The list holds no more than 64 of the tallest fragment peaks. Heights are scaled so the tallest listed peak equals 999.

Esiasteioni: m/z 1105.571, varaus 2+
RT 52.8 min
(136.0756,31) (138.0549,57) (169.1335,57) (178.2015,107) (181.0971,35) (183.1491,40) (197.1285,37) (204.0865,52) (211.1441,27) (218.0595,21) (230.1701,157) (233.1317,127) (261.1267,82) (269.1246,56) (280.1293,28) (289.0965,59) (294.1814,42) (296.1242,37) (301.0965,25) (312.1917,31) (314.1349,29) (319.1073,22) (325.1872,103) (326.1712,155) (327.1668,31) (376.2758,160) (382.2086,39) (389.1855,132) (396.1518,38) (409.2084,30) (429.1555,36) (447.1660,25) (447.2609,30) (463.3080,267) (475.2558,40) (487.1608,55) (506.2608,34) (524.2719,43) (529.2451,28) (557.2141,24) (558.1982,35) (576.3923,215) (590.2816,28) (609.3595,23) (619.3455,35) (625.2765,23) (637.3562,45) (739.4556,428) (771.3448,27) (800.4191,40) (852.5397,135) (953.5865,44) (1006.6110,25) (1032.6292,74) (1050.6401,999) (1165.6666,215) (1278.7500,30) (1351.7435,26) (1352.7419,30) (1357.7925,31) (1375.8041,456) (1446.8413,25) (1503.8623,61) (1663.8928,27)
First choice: M[Oxidation]LQGTC[Carbamidomethyl]GAPIDPTIYLSK[TMT6plex] [0.99]
PTMs: oxidation on M1, carbamidomethylation on C6 and a TMT 6/10/11-plex tag on K18; Elemental formula: C94[13C]4H161N22[15N]O30S2; Share of listed intensity explained: 83%; Cleavages seen: 15 of 17; Protein: Cytochrome P450 2A12 (Cyp2a12, P56593); Observed mass: 2209.127 Da
What each peak is: 376.28: y1+, 463.31: y2+, 576.39: y3+, 739.46: y4+, 852.54: y5+, 953.59: y6+, 1050.64: y7+, 1165.67: y8+, 1278.75: y9+, 1375.80: y10+, 1446.84: y11+, 1503.86: y12+, 1663.89: y13+, 261.13: b2+, 389.19: b3+, 1032.63: y7-H2O+, 1357.79: y10-H2O+, 197.13: b2-CH4SO+, 325.19: b3-CH4SO+, 382.21: b4-CH4SO+, 529.25: b5-H2O+, 771.34: b8-CH4SO+, 233.13: a2+, 183.15: internal PI-CO, 211.14: internal PI, 218.06: internal C[Carbamidomethyl]G, 289.10: internal C[Carbamidomethyl]GA, 294.18: internal PTI-H2O, 296.12: internal DPT-H2O, 301.10: internal GTC[Carbamidomethyl]-H2O, 312.19: internal PTI, 314.13: internal DPT, 319.11: internal GTC[Carbamidomethyl], 326.17: internal PID, 447.17: internal QGTC[Carbamidomethyl], 475.26: internal PTIY, 524.27: internal PIDPT, 637.36: internal PIDPTI, 136.08: Y immonium, 230.17: whole tag

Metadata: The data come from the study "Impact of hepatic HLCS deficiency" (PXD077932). The sample comes from Mus musculus. The peptides come from proteins digested with trypsin. Acquired on Orbitrap Fusion Lumos with HCD.